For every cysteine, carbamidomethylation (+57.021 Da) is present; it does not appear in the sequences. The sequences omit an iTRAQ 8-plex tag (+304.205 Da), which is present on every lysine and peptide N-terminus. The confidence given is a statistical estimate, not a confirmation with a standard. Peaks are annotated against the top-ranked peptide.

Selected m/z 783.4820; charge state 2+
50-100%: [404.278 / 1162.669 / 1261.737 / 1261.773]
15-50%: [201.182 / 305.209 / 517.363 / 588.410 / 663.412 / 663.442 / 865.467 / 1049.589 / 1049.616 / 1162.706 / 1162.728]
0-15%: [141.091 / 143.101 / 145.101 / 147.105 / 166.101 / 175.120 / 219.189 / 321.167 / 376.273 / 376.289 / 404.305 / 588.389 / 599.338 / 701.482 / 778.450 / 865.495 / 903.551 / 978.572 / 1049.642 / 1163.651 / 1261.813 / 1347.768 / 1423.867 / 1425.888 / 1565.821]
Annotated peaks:
mz,ion
175.120,y1 +R
663.412,y5
778.450,y6 +D
865.467,y7 +S
978.572,y8 +I
1049.589,y9 +A
1162.669,y10 +L
404.278,b1 +V
517.363,b2 +L
588.410,b3 +A
701.482,b4 +I
903.551,b6 +SD
376.289,a1
305.209,whole tag
Sequence: VLAISDLVIYR
Confidence: 0.99
Elemental formula: C66[13C]7H124N17[15N]O19
Mass error: -0.1 ppm
Intensity explained: 40%
Bonds covered: 7 of 10
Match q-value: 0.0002
Protein: FYVE-type domain-containing protein (ZFYVE1, A0ABI7ZF72)
Residues: 256-266

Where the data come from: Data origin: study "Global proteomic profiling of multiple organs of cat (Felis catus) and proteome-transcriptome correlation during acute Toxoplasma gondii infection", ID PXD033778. The biological source of the sample is Felis catus. Recorded for this sample: time: 7 days post-infection. Peptides were produced with trypsin as the protease. The measurements were made on TripleTOF 5600.